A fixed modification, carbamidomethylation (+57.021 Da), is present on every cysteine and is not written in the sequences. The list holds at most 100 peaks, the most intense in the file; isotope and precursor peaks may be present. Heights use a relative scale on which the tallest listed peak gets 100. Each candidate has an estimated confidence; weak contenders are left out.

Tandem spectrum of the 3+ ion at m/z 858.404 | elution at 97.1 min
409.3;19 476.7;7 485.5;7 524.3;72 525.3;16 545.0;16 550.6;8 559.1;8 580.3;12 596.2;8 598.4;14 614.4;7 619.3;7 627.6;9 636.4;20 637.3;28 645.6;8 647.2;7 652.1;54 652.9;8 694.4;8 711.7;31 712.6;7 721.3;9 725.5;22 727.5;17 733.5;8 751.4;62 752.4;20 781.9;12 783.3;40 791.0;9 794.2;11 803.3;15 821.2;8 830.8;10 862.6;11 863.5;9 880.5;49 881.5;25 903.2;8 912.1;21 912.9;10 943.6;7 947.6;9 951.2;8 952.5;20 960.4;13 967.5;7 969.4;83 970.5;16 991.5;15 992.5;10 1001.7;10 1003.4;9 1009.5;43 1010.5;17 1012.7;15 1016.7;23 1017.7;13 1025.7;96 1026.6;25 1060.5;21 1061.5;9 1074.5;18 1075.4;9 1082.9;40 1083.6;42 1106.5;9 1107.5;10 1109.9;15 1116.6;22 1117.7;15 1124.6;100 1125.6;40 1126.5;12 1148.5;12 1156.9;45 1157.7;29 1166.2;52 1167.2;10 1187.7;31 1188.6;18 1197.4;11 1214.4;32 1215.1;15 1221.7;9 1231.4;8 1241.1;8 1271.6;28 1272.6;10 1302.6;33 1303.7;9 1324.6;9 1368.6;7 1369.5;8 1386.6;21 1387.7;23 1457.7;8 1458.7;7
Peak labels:
  409.3 y3
  524.3 y4
  637.3 y5
  751.4 y6
  880.5 y7
  1009.5 y8
  1124.6 y9
  1271.6 y10
  636.4 y10^2+
  1386.6 y11
  1457.7 y12
  1109.9 y18^2+
  1166.2 y19^2+
  598.4 b5
  485.5 b8^2+
  1116.6 b9
  559.1 b9^2+
  1187.7 b10
  1302.6 b11
  652.1 b11^2+
  725.5 b12^2+
  783.3 b13^2+
  912.1 b15^2+
  1025.7 b17^2+
  1082.9 b18^2+
  1156.9 b19^2+
  1214.4 b20^2+
  619.3 y5-H2O
  991.5 y8-H2O
  1106.5 y9-H2O
  1107.5 y9-NH3
  1368.6 y11-H2O
  580.3 b5-H2O
  525.3 y4 isotope
  752.4 y6 isotope
  881.5 y7 isotope
  1010.5 y8 isotope
  1117.7 b9 isotope
  1125.6 y9 isotope
  1188.6 b10 isotope
  1272.6 y10 isotope
  1303.7 b11 isotope
  1458.7 y12 isotope
Interpretation: IELNKLEEFADFDEENIDFDK - 0.99
Modifications: none
Chemical formula: C115H169N25O42
Calculated monoisotopic mass: 2572.1857 Da
Matched intensity: 61%
Bonds covered: 16 of 20
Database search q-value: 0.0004
Protein match: DNA-directed RNA polymerase subunit beta (rpoB, Q5ZZS1)
Residues: 1197-1217
Taxon: Mesomycoplasma hyopneumoniae

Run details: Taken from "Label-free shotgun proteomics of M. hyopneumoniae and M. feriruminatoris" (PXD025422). Organisms in this study: Mesomycoplasma hyopneumoniae 232 and Mycoplasma feriruminatoris. Sample conditions: strain: 232; material: cells; medium: Hayflick medium without glucose with 0.5% sodium pyruvate; time: 48 h growth. The peptides result from digestion with trypsin. Instrument: LTQ Orbitrap Velos; fragmentation: CID. Low-resolution MS/MS; allow 0.5 m/z on fragment masses.